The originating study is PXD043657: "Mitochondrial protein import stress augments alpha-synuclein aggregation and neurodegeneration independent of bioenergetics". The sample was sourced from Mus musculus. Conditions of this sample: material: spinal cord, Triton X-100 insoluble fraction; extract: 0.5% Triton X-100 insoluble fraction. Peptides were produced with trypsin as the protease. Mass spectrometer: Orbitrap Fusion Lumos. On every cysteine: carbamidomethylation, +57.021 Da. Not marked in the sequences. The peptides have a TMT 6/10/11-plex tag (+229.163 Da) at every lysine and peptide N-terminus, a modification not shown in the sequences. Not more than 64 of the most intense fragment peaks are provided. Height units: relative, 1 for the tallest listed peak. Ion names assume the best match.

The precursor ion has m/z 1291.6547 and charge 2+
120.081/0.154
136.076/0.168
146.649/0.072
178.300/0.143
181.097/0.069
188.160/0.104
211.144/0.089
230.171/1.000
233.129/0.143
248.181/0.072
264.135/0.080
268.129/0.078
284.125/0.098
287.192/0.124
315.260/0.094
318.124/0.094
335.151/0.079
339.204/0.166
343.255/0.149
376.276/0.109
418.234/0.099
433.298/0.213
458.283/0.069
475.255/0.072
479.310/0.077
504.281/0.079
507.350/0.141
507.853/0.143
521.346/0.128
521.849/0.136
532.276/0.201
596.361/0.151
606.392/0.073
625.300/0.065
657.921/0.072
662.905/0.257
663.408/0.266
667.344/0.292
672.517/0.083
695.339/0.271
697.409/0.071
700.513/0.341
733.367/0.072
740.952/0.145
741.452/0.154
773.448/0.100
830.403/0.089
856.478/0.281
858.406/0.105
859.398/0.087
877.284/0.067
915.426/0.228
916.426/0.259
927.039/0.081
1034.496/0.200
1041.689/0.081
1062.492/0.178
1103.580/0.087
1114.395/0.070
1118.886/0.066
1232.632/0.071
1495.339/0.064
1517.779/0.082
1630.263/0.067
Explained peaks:
* 120.081 = imm F
* 136.076 = imm Y
* 230.171 = intact tag
* 287.192 = b1
* 339.204 = int. PLQ
* 376.276 = y1
* 418.234 = b2
* 433.298 = y2
* 475.255 = b3
* 504.281 = a4
* 532.276 = b4
* 596.361 = y3
* 667.344 = a5
* 695.339 = b5
* 830.403 = a6
* 856.478 = y5
* 858.406 = b6
* 915.426 = b7
* 916.426 = b7 iso1
* 1034.496 = a8
* 1062.492 = b8
Putative peptide: GMGGYYGFPLQYYPYYGK, probability 99%
Modifications: only the fixed ones | Elemental formula: C121[13C]8H174N22[15N]2O30S | Intensity explained: 49% | Bonds covered: 12 of 17 | Protein: Sodium/potassium-transporting ATPase subunit beta-1 (Atp1b1, P14094) | Residues: 232-249 | Organism: Mus musculus | Peptide ends: one end was not made by the enzyme